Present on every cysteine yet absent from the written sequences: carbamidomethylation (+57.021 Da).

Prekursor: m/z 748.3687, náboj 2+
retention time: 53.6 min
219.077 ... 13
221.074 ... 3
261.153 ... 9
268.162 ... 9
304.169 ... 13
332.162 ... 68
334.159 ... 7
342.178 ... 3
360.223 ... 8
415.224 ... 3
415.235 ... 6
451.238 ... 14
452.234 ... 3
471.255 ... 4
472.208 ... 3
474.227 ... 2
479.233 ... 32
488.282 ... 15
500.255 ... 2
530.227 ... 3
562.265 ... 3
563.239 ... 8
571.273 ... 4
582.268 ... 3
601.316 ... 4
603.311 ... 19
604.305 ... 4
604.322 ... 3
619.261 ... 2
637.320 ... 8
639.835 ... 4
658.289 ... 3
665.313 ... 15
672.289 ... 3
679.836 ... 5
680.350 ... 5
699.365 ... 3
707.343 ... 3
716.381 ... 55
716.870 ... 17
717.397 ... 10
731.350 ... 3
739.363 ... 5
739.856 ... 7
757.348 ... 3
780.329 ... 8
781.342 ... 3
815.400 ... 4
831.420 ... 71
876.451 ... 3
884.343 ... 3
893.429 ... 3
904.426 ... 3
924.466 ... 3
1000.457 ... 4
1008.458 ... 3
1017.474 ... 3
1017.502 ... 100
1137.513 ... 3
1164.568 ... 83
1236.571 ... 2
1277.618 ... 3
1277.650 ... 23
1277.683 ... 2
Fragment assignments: b2 (219.077), y2 (261.153), a3 (304.169), b3 (332.162), internal-QVN (342.178), y3 (360.223), b4-CH4SO (415.235), a4 (451.238), y4-NH3 (471.255), b4 (479.233), y4 (488.282), y8-H2O++ (500.255), internal-WDLD (530.227), internal-LFWD (562.265), b5-CH4SO (601.316), y5 (603.311), a5 (637.320), b5 (665.313), y6-NH3 (699.365), y6 (716.381), prec-H2O++ (739.363), prec-NH3++ (739.856), b6 (780.329), y7 (831.420), b7 (893.429), y8-NH3 (1000.457), b8 (1008.458), y8 (1017.502), y9 (1164.568), y10 (1277.650)
Rank 1: M[Oxidation]ALFWDLDQVNK
Probability: 99%
Alternatives: none
PTMs: oxidation on M1; Chemical formula: C68H102N16O20S; Calculated monoisotopic mass: 1494.7177 Da; Explained intensity: 81%; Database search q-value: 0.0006; Source protein: Glutamate dehydrogenase (NEF87_004432, A0ABY6HZ48); Location: 360-371; Order not shown by the fragments: M1-A2, N11-K12

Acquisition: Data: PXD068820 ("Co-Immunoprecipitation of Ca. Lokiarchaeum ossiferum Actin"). The sample analysed here came from Candidatus Lokiarchaeum ossiferum. The sample: material: formaldehyde-crosslinked cell lysate; treatment: IgG beads (control); extract: immunoprecipitation, on-bead digest. Proteolysis: trypsin. Acquired on timsTOF HT.